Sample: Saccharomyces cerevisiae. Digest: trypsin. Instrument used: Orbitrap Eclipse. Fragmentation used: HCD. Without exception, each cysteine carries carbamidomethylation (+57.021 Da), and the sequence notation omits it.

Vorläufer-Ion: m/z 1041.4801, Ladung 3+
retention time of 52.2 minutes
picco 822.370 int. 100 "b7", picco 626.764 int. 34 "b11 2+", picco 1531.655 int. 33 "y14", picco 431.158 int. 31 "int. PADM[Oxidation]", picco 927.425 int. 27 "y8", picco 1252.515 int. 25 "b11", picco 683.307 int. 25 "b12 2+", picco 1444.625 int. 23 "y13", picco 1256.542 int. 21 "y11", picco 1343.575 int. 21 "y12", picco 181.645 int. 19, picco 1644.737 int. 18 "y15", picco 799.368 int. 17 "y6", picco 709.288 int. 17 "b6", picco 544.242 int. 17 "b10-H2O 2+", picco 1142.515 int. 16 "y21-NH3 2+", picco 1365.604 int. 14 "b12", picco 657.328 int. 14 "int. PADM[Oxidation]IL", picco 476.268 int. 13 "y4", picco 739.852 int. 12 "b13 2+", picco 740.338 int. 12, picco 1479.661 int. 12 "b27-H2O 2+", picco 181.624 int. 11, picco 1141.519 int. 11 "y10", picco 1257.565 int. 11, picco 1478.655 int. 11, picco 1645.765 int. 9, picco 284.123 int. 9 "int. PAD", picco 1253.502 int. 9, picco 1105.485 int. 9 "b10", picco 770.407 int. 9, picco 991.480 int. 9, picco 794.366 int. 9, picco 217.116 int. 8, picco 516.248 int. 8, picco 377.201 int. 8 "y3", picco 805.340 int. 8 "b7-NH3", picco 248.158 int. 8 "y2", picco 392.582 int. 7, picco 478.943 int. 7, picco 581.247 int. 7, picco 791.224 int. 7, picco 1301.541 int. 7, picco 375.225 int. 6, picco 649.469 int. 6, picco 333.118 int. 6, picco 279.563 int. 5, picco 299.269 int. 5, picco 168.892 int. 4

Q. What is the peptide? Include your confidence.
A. VHNNDEIPADM[Oxidation]ILLSTSDVDGACYVETK (confidence 99%)

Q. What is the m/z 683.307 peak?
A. The annotation at m/z 683.307 is b12 2+, which stands for the first 12 residues (VHNNDEIPADMI), charge 2+.

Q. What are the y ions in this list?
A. y2, y3, y4, y6, y8, y10, y11, y12, y13, y14 and y15.